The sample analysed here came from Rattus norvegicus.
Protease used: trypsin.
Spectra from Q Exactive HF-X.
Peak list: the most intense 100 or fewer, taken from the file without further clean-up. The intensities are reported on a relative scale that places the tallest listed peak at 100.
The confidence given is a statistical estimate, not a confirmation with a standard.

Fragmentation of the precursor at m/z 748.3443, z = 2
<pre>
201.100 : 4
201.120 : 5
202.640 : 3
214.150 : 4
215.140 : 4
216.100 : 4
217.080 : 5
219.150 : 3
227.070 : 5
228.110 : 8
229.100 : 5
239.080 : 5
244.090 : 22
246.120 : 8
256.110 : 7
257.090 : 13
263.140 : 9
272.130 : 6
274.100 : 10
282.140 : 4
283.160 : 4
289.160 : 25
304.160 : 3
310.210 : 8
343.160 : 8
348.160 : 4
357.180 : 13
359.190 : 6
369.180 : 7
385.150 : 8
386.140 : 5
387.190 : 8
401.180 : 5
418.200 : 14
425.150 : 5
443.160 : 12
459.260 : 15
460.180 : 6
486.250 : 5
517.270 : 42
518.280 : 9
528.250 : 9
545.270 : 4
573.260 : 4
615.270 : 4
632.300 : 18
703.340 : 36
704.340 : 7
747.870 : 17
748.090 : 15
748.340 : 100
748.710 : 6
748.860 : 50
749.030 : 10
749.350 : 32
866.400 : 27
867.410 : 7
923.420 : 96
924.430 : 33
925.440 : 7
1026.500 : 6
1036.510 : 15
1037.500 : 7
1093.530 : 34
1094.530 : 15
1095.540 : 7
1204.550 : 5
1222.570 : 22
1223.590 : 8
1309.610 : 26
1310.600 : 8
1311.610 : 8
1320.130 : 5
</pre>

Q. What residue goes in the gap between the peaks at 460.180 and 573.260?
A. Between the peaks lies a gap of 113.080, matching leucine or isoleucine (L/I), for which the residue mass is 113.084.

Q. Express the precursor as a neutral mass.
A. Multiplying (m/z − 1.00728) by 2 gives a neutral mass of 1494.674 Da.

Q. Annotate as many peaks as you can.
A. 289.160 = y2+ | 418.200 = y3+ | 517.270 = y4+ | 632.300 = y5+ | 703.340 = y6+ | 866.400 = y7+ | 923.420 = y8+ | 1036.510 = y9+ | 1093.530 = y10+ | 1222.570 = y11+ | 1309.610 = y12+ | 460.180 = b4+ | 573.260 = b5+ | 272.130 = y2-NH3+ | 401.180 = y3-NH3+ | 615.270 = y5-NH3+ | 343.160 = y6-H2O++ | 1204.550 = y11-H2O+ | 256.110 = b2-H2O+ | 385.150 = b3-H2O+ | 246.120 = a2+ | 545.270 = a5+ | 748.340 = prec++ | 217.080 = int. SE | 387.190 = int. SEGL | 704.340 = y6+ isotope | 867.410 = y7+ isotope | 924.430 = y8+ isotope | 925.440 = y8+ 2nd isotope | 1094.530 = y10+ isotope | 1095.540 = y10+ 2nd isotope

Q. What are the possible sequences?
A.
1. WSEGLGYADVENR (99%)

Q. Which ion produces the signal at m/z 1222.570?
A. Peak m/z 1222.570 -> y11+: the last 11 residues (EGLGYADVENR), charge 1+.

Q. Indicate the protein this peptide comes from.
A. Serine beta-lactamase-like protein LACTB, mitochondrial (Lactb, D3ZFJ6), residues 137 to 149.